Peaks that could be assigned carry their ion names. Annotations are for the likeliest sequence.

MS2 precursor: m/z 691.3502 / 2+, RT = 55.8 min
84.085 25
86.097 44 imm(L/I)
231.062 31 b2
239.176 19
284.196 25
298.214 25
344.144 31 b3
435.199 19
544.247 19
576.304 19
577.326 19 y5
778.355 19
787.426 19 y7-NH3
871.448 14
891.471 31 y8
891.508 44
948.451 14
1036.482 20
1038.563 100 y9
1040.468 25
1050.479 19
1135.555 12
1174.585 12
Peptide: DDIFSQVDTTLK, highly likely
Modified residues: none; Mass error: +6.2 ppm; Matched intensity: 45%; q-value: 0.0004; Precursor neutral mass: 1380.686 Da

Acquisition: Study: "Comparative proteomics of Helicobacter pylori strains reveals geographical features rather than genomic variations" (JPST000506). Sample details: organism: Helicobacter pylori. For digestion, trypsin was used.